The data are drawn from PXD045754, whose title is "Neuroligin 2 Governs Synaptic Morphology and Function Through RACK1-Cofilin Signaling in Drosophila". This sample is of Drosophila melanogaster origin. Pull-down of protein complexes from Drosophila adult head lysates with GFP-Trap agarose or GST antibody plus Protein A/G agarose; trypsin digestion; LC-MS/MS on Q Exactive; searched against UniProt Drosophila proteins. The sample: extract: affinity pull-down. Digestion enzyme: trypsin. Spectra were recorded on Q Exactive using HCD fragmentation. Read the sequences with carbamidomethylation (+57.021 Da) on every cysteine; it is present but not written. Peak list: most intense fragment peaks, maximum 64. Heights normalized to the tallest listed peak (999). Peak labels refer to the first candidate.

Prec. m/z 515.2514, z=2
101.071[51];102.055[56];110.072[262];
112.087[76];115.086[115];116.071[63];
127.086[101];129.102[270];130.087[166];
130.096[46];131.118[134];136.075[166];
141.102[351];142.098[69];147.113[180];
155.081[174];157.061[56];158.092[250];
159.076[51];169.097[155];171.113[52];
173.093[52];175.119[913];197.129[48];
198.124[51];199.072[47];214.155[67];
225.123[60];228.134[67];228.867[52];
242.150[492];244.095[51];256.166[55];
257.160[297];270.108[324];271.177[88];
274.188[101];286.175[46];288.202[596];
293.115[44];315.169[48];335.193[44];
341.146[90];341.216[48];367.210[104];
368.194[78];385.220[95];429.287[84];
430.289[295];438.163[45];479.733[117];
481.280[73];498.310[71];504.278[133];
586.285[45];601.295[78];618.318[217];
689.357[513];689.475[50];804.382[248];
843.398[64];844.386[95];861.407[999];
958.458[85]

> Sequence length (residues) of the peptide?
10 residues in total.

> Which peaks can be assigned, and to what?
102.055 immonium E, 112.087 immonium R-NH3, 127.086 internal-PG-CO, 141.102 a2, 155.081 internal-PG, 158.092 y1-NH3, 169.097 b2, 175.119 y1, 198.124 a3, 244.095 internal-GDA, 270.108 internal-PGD, 271.177 y2-NH3, 288.202 y2, 341.146 b4, 479.733 y9^2, 504.278 y4, 601.295 y5-NH3, 618.318 y5, 689.357 y6, 804.382 y7, 843.398 y8-H2O, 844.386 y8-NH3, 861.407 y8, 958.458 y9

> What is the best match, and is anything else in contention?
APGDANSELR (99%)

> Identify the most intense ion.
The identity of the m/z 861.407 peak is y8: the last 8 residues (GDANSELR), charge 1+.

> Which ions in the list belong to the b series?
b2 and b4.

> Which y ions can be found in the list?
y1, y2, y4, y5, y6, y7, y8 and y9.

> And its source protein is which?
GH07444p (Dmel\CG1309, Q9VZF1), residues 118 to 127.